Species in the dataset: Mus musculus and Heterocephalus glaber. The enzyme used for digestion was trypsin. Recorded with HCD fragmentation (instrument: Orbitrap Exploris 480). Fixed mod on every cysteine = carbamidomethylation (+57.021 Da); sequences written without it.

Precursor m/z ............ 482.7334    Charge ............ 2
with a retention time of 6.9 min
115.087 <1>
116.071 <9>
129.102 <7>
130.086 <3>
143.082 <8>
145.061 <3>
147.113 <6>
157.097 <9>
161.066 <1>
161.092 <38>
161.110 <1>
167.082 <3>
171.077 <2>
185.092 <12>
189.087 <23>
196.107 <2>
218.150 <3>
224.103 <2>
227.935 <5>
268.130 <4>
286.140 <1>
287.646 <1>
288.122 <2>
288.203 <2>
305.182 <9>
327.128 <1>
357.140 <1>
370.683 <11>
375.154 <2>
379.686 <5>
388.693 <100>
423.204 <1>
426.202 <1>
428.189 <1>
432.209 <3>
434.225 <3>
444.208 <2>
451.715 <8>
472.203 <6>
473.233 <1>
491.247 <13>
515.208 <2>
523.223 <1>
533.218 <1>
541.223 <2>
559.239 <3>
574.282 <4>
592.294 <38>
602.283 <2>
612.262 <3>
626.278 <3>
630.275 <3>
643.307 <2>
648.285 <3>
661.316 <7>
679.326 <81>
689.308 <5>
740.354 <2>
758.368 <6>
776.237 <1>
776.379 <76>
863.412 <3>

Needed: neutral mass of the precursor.
Mass (neutral) 963.452 Da, computed as (m/z − 1.00728) × 2.

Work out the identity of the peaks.
147.113 -> y1, 218.150 -> y2, 305.182 -> y3, 434.225 -> y4, 491.247 -> y5, 592.294 -> y6, 679.326 -> y7, 776.379 -> y8, 388.693 -> y8^2, 863.412 -> y9, 432.209 -> y9^2, 189.087 -> b2, 286.140 -> b3, 129.102 -> y1-18, 130.086 -> y1-17, 473.233 -> y5-18, 574.282 -> y6-18, 287.646 -> y6-18^2, 661.316 -> y7-18, 758.368 -> y8-18, 379.686 -> y8-18^2, 423.204 -> y9-18^2, 171.077 -> b2-18, 268.130 -> b3-18, 161.092 -> a2, 157.097 -> internal SP-28, 167.082 -> internal SP-18, 185.092 -> internal SP, 288.122 -> internal TGE, 375.154 -> internal STGE, 472.203 -> internal PSTGE, 559.239 -> internal PSTGES

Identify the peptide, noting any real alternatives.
{"TSPSTGESAK": "99%"}

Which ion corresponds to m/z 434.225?
What appears at m/z 434.225 is y4, namely the last 4 residues (ESAK), charge 1+.

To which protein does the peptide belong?
Microtubule-associated protein (Mapt, A0AAX6S2M4, Heterocephalus glaber), residues 273 to 282.

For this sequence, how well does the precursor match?
By calculation the m/z is 482.7327, which means an error of +1.4 ppm.